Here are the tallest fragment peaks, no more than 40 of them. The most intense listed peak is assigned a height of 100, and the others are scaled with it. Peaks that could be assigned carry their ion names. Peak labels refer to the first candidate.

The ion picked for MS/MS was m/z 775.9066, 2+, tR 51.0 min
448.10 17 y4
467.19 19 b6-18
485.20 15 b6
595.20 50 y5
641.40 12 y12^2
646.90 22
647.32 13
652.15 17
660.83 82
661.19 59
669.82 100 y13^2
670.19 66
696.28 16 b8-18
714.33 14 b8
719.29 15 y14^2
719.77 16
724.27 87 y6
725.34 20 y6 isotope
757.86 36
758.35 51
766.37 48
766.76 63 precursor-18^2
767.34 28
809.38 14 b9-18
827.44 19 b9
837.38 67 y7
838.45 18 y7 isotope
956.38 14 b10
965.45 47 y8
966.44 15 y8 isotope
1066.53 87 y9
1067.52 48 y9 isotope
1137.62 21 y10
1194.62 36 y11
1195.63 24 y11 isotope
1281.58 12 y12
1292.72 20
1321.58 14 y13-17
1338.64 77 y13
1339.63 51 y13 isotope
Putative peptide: LVGSGATQIEFETAK (confidence 99%)
Mods: none
Chemical formula: C68H111N17O24
Monoisotopic mass: 1549.7988 Da
Backbone bonds with an ion: 11 of 14
Precursor neutral mass: 1549.799 Da
Order taken from the database: E12-K15

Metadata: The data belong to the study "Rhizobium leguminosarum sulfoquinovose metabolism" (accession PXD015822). Sample source (organism): Rhizobium cf. leguminosarum. The study examines how Rhizobium leguminosarum metabolises sulfoquinovose by comparing whole-cell proteomes of cultures grown with and without sulfoquinovose. Five biological replicates per growth condition were analysed by label-free quantification. Experimental condition: material: whole cell lysate; treatment: sulfoquinovose. Digest: trypsin. Measured on LTQ Orbitrap Elite (CID). Low-resolution MS/MS; allow 0.5 m/z on fragment masses.